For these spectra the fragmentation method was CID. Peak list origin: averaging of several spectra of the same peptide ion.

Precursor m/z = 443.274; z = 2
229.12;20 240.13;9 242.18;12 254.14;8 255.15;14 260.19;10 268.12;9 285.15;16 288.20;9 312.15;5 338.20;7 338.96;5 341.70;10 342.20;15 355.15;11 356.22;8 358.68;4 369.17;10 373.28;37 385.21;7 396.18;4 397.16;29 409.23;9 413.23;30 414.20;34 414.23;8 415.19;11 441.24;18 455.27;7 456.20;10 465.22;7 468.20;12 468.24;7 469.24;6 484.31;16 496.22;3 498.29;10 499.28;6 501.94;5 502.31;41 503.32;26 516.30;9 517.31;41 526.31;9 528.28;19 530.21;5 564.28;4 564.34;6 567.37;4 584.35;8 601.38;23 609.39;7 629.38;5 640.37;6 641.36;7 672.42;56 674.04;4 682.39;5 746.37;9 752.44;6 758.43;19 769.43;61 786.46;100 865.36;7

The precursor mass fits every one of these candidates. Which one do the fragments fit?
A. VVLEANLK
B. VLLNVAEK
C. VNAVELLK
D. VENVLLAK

VNAVELLK, option C.

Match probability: 0.99
Matched peaks: 229.12 internal VE | 242.18 y2-H2O | 260.19 y2 | 268.12 b3-NH3 | 285.15 b3 | 338.20 internal ELL-H2O | 342.20 internal VEL | 356.22 internal ELL | 373.28 y3 | 385.21 y7-NH3++ | 413.23 internal AVEL | 414.20 internal NAVE | 414.23 internal AVEL isotope | 484.31 y4-H2O | 496.22 b5-NH3 | 502.31 y4 | 584.35 y5-NH3 | 601.38 y5 | 672.42 y6 | 769.43 y7-NH3 | 786.46 y7